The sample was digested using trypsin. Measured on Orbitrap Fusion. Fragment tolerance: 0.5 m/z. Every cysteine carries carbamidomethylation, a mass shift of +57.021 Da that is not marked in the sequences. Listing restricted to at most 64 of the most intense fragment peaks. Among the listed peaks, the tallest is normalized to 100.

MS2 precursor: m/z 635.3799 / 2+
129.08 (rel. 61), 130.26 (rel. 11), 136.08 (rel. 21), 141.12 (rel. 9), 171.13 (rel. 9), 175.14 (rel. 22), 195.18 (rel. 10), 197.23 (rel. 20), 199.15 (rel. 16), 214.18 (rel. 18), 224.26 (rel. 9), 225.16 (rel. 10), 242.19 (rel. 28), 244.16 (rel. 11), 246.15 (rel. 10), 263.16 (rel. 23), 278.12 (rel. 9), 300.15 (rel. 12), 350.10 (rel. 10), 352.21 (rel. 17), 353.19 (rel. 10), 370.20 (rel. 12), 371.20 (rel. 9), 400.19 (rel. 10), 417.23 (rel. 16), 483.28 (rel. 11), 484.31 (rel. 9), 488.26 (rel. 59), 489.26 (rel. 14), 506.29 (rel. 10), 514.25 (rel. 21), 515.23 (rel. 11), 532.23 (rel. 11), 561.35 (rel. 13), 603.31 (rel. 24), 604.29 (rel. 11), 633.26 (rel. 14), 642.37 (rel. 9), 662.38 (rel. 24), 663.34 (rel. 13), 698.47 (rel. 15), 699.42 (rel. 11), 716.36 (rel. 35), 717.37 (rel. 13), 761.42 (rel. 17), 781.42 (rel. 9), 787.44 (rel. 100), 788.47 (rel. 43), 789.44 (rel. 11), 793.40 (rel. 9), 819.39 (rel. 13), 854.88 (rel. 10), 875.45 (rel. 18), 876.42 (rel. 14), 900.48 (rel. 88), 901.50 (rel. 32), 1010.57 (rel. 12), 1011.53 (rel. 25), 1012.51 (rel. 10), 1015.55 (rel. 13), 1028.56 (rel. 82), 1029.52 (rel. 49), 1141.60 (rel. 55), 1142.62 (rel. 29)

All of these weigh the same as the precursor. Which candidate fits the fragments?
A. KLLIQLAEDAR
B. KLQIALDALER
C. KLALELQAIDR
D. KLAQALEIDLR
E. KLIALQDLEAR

Result: B, KLQIALDALER.

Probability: 99%
Labelled peaks:
175.14 y1
417.23 y3
488.26 y4
603.31 y5
716.36 y6
787.44 y7
900.48 y8
1028.56 y9
1141.60 y10
242.19 b2
370.20 b3
483.28 b4
400.19 y3-NH3
1010.57 y9-H2O
1011.53 y9-NH3
225.16 b2-NH3
352.21 b3-H2O
214.18 a2
489.26 y4 iso1
604.29 y5 iso1
717.37 y6 iso1
788.47 y7 iso1
901.50 y8 iso1
1012.51 y9-NH3 iso1
1029.52 y9 iso1
1142.62 y10 iso1